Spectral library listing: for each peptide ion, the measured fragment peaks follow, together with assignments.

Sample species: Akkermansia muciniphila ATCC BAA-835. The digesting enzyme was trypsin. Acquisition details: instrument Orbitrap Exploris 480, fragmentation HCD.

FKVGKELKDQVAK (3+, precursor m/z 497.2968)
```text
120.081 | 28 [Imm-F],
129.102 | 100 [y1-H2O],
130.086 | 8 [y1-NH3],
147.113 | 13 [y1],
186.123 | 5 [int(GK)],
218.150 | 11 [y2],
231.148 | 3,
256.166 | 4,
259.143 | 3 [b2-NH3],
276.171 | 15 [b2],
375.239 | 7 [b3],
383.756 | 3,
401.245 | 10 [y7²⁺],
414.238 | 5 [int(VGKE)],
415.585 | 3,
428.249 | 4 [y4-NH3],
442.598 | 7,
445.279 | 5 [y4],
448.273 | 11 [y12³⁺],
485.286 | 3,
491.624 | 4 [parent-NH3³⁺],
491.952 | 3,
527.318 | 4,
529.814 | 6 [y9²⁺],
558.324 | 34 [y10²⁺],
560.300 | 12 [y5],
598.855 | 5 [y11-H2O²⁺],
607.858 | 96 [y11²⁺],
622.869 | 3,
636.864 | 4 [b11²⁺],
655.404 | 3,
671.377 | 4,
671.906 | 25 [y12²⁺],
688.399 | 11 [y6],
801.486 | 8 [y7],
898.501 | 4,
930.526 | 9 [y8],
969.535 | 4,
997.562 | 4,
1068.608 | 5
```
Match confidence: near certain, 99%

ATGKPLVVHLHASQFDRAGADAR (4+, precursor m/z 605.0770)
```text
110.071 | 20 [Imm-H],
129.102 | 52,
145.097 | 8 [a2],
173.092 | 6 [b2],
183.149 | 6 [int(PL-CO)],
186.123 | 41 [int(GK)],
211.144 | 10 [int(PL)],
246.156 | 76 [y2],
279.145 | 5,
287.171 | 6 [int(TGK)],
310.212 | 10 [int(PLV)],
358.693 | 5 [y7²⁺],
452.274 | 10 [b9²⁺],
467.892 | 8 [y13³⁺],
505.586 | 6 [y14³⁺],
515.775 | 5,
546.340 | 6 [int(PLVVH)],
551.272 | 10 [y15³⁺],
584.297 | 6 [y16³⁺],
587.316 | 9 [y22⁴⁺],
587.566 | 8 [y22⁴⁺ isotope],
597.285 | 8 [y11²⁺],
600.573 | 9 [parent-H2O⁴⁺],
600.823 | 10 [parent-NH3⁴⁺],
617.320 | 10 [y17³⁺],
632.804 | 19 [y12²⁺],
655.013 | 7 [y18³⁺],
659.424 | 6 [int(PLVVHL)],
687.365 | 100 [y19³⁺],
701.334 | 47 [y13²⁺],
724.716 | 14 [b21³⁺],
749.068 | 8 [y21³⁺],
757.876 | 25 [y14²⁺],
766.482 | 11 [b8],
826.405 | 27 [y15²⁺],
875.941 | 15 [y16²⁺],
907.970 | 38,
925.475 | 9 [y17²⁺],
1019.454 | 6,
1156.512 | 10
```
Match confidence: near certain, 99%

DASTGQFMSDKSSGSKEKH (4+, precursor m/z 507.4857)
```text
101.071 | 8 [Imm-Q],
104.053 | 7 [Imm-M],
110.071 | 16 [Imm-H],
116.070 | 11,
120.081 | 8 [Imm-F],
129.102 | 17,
141.066 | 13,
143.081 | 12,
156.077 | 65 [y1],
159.076 | 100 [a2],
161.092 | 17 [int(ST-CO)],
169.061 | 6 [b2-H2O],
171.076 | 6 [int(ST-H2O)],
186.087 | 12 [int(GQ)],
187.071 | 38 [b2],
189.087 | 14 [int(ST)],
228.097 | 7,
256.093 | 5 [b3-H2O],
287.135 | 6 [int(TGQ)],
489.900 | 5 [y13³⁺],
494.267 | 7 [y9²⁺],
526.583 | 5,
526.914 | 13,
551.595 | 11 [y15³⁺],
579.603 | 5,
585.277 | 9 [y16³⁺],
595.294 | 26 [y11²⁺],
596.606 | 8,
608.619 | 6,
614.286 | 6 [y17³⁺],
614.621 | 7 [y17³⁺ isotope],
660.814 | 32 [y12²⁺],
734.348 | 45 [y13²⁺],
749.356 | 6,
772.395 | 6 [y7],
789.867 | 6 [y14-NH3²⁺],
818.378 | 5 [y15-NH3²⁺],
826.889 | 30 [y15²⁺],
859.427 | 11 [y8],
1034.511 | 6
```
Match confidence: near certain, 99%

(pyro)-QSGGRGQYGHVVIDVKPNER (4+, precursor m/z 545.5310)
```text
110.071 | 13 [Imm-H],
129.102 | 65,
175.120 | 6 [y1],
258.132 | 15 [y4²⁺],
322.181 | 8 [y5²⁺],
371.715 | 18 [y6²⁺],
391.208 | 7,
418.206 | 6 [y3],
425.253 | 12,
450.281 | 11,
492.225 | 21,
506.223 | 45 [b10²⁺],
515.257 | 100 [y4],
527.606 | 8,
533.279 | 12,
535.302 | 6 [y9²⁺],
539.609 | 6,
541.761 | 10,
555.757 | 36 [b11²⁺],
565.309 | 13,
566.312 | 15,
605.292 | 26 [b12²⁺],
609.602 | 7,
643.348 | 7 [y5],
647.291 | 10,
651.323 | 11,
652.326 | 16,
654.307 | 9 [b7],
661.829 | 7 [b13²⁺],
665.382 | 9,
719.346 | 76 [b14²⁺],
735.366 | 6,
753.376 | 12,
768.888 | 6 [b15²⁺],
779.425 | 10,
780.422 | 11,
874.383 | 16 [b9],
881.476 | 7,
969.462 | 8,
1011.435 | 6 [b10]
```
Match confidence: near certain, 99%